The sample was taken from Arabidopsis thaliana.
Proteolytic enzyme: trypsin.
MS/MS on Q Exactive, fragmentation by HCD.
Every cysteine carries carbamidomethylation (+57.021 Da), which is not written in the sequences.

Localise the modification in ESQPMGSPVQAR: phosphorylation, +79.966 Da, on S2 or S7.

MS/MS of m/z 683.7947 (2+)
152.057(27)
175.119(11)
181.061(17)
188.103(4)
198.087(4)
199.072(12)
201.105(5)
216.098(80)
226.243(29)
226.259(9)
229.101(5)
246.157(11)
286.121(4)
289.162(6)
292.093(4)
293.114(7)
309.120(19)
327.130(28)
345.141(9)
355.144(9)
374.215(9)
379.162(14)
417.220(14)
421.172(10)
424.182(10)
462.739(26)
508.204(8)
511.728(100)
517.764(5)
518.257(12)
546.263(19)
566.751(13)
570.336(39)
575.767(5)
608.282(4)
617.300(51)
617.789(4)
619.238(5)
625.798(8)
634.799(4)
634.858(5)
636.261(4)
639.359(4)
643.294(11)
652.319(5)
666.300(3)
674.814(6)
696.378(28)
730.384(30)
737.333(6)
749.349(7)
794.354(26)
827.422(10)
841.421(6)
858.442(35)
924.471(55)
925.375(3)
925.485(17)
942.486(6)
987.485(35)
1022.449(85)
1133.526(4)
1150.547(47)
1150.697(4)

The peptide is ESQPMGS(+79.97)PVQAR; the site is S7. Supporting ion data: y9^2 at 511.728, y7 at 794.354 and y9 at 1022.449. Fit: S7, not S2.

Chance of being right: 99%
Annotated peaks: 175.119 (y1), 246.157 (y2), 374.215 (y3), 570.336 (y5), 737.333 (y6), 794.354 (y7), 1022.449 (y9), 511.728 (y9^2), 345.141 (b3), 639.359 (y6-H3PO4), 696.378 (y7-H3PO4), 827.422 (y8-H3PO4), 924.471 (y9-H3PO4), 462.739 (y9-H3PO4^2), 566.751 (y10-H2O^2), 199.072 (b2-H2O), 327.130 (b3-H2O), 424.182 (b4-H2O), 188.103 (internal SQ-CO), 198.087 (internal SQ-H2O), 201.105 (internal PM-CO), 216.098 (internal SQ), 229.101 (internal PM), 286.121 (internal PMG)